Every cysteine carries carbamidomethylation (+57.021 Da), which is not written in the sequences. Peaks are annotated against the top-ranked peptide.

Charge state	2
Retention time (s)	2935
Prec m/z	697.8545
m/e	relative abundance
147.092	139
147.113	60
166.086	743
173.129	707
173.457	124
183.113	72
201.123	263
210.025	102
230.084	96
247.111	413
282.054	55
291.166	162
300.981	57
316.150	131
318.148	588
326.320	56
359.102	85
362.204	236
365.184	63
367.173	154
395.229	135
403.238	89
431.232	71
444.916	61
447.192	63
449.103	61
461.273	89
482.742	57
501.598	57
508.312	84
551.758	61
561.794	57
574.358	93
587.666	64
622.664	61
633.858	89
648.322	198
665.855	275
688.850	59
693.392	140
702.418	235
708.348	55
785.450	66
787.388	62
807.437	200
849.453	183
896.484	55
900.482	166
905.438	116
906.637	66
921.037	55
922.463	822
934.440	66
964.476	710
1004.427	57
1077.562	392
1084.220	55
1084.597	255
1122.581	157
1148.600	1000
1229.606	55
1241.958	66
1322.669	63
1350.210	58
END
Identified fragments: 1148.600 y12; 964.476 y10; 318.148 b3; 247.111 b2; 1077.562 y11; 665.855 precursor-64(2+); 1084.597 y12-64; 362.204 y4; 702.418 y8; 648.322 y13(2+); 849.453 y9; 900.482 y10-64; 291.166 y3; 574.358 y6; 403.238 a4; 461.273 y5; 183.113 b2-64; 431.232 b4; 934.440 b9; 785.450 y9-64; 447.192 internal M(ox)ALD; 147.113 y1; 688.850 precursor-18(2+); 482.742 y10(2+)
Plausible peptides:
1) VM(ox)ALDM(ox)GALVAGSK (confident)
Elemental formula: C58H103N15O20S2 | Calculated monoisotopic mass: 1393.6945 Da | Error: -0.1 ppm | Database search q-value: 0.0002 | From protein: ATP-dependent Clp protease, ATP-binding subunit ClpC (clpA, A0A916KN40) | Residues: 238-251 | Species: Dehalococcoides mccartyi | Residues whose order the peaks leave open: G7-A8, G12-S13

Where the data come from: The sample was obtained from Dehalococcoides mccartyi CBDB1. Conditions of this sample: strain: CBDB1; material: cells; medium: carbonate-buffered synthetic medium with acetate, hydrogen and 1,2,3-trichlorobenzene. The sample was digested using trypsin.